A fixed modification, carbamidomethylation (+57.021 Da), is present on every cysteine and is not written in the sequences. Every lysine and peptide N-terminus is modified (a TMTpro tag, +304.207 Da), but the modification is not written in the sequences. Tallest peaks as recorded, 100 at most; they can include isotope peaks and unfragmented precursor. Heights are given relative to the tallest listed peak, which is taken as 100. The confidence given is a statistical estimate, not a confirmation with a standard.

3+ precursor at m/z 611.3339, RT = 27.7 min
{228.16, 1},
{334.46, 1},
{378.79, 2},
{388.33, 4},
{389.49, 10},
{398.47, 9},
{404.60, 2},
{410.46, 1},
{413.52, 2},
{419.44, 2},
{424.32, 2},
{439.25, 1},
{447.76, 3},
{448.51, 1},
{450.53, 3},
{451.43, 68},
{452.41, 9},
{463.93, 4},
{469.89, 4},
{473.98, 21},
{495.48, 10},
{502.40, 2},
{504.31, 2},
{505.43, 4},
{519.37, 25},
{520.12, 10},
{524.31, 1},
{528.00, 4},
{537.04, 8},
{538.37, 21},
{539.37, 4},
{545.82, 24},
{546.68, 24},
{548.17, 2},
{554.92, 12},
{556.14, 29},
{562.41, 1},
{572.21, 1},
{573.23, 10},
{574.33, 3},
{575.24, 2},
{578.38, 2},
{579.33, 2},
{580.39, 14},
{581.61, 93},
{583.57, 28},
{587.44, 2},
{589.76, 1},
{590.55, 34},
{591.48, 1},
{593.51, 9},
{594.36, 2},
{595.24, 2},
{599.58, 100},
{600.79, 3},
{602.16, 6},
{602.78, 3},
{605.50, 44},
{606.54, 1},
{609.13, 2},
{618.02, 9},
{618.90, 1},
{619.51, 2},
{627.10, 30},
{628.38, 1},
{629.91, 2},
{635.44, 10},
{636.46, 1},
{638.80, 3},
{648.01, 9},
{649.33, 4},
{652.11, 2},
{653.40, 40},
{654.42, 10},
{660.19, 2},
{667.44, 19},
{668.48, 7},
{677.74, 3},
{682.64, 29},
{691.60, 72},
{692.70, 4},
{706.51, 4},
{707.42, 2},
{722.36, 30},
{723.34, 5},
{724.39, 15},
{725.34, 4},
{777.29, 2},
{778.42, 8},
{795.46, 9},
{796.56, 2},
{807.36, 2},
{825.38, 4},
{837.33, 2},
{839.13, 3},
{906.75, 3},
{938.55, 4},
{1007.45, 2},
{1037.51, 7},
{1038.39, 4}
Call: STTGAPSTTADSK
Certainty: high, 99%
Next best: none found
Formula: C64[13C]14H132N16[15N]4O29
Theoretical neutral mass: 1830.9820 Da
Precursor error: -1.2 ppm
Explained intensity: 55%
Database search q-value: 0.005
From protein: E3 ubiquitin-protein ligase HECTD1 (HECTD1, Q9ULT8)
Location: 259-271
Species: Homo sapiens
Observed mass: 1830.980 Da
Order taken from the database: S1-A5, P6-S7
Peaks accounted for:
451.43,y1
452.41,y1 isotope
463.93,y6++
495.48,b8-H2O++
538.37,y2
539.37,y2 isotope
545.82,b9-H2O++
554.92,b9++
556.14,y8++
581.61,b10-H2O++
590.55,b10++
605.50,parent-H2O+++
635.44,y3-H2O
636.46,y3-H2O isotope
648.01,b11++
653.40,y3
654.42,y3 isotope
682.64,b12-H2O++
691.60,b12++
706.51,y4-H2O
722.36,b5
723.34,b5 isotope
724.39,y4
725.34,y4 isotope
825.38,y5
1007.45,b8

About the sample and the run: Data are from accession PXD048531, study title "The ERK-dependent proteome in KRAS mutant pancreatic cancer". The sample was taken from Homo sapiens. Conditions of this sample: material: cultured cells; health: pancreatic ductal adenocarcinoma (KRAS mutant); extract: total peptides (global proteome); multiplexed conditions: SCH772984 1 uM vs vehicle (DMSO), 1 h and 24 h; fraction: 16. Enzymatic digestion was performed using trypsin. The fragmentation method was CID, and the measurements were made on Orbitrap Fusion Lumos. Fragment masses are of low resolution, good to about 0.5 m/z.